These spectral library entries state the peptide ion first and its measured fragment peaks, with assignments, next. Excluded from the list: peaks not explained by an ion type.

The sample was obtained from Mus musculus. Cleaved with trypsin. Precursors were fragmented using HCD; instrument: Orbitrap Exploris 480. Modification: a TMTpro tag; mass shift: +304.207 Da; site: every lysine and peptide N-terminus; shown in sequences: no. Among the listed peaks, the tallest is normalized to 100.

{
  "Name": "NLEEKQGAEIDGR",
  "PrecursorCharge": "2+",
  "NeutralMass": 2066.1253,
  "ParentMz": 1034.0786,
  "ions": {"232.142": [100.0, "y2"], "175.120": [24.5, "y1"], "1025.565": [21.5, "parent-NH3++"], "661.387": [18.7, "b3"], "1277.722": [16.4, "y9"], "717.357": [15.5, "y7"], "1836.009": [15.3, "b11"], "1406.770": [14.1, "y10"], "460.254": [12.8, "y4"], "790.430": [11.4, "b4"], "419.261": [9.7, "b1"], "532.346": [9.1, "b2"], "1222.738": [8.9, "b5"], "347.169": [7.7, "y3"], "804.458": [7.2, "b9++"], "1535.810": [7.1, "y11"], "158.094": [6.7, "y1-NH3"], "1648.895": [6.4, "y12"], "305.217": [6.3, "cleaved tag"], "391.265": [6.1, "a1"], "845.418": [5.6, "y8"], "1478.865": [5.3, "b8"], "215.116": [4.7, "y2-NH3"]}
}
Assignment confidence: confident

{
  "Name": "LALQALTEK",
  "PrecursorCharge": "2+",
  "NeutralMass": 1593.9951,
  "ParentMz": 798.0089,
  "ions": {"418.300": [100.0, "b1"], "451.322": [92.3, "y1"], "489.338": [77.9, "b2"], "305.215": [73.8, "cleaved tag"], "801.519": [59.7, "b5"], "730.482": [57.5, "b4"], "602.422": [49.7, "b3"], "681.413": [48.5, "y3"], "390.305": [40.0, "a1"], "865.535": [28.7, "y5"], "580.366": [25.5, "y2"], "914.605": [23.2, "b6"], "794.499": [16.5, "y4"], "1177.718": [15.6, "y8"], "993.595": [14.4, "y6"], "1106.682": [14.3, "y7"], "1015.652": [13.2, "b7"], "702.487": [12.7, "a4"], "313.189": [9.8, "int ALQ"], "976.568": [9.4, "y6-NH3"], "461.343": [8.8, "a2"], "384.227": [7.6, "int ALQA"], "574.426": [6.9, "a3"], "1144.689": [6.7, "b8"], "789.497": [6.2, "parent-NH3++"]}
}
Assignment confidence: confident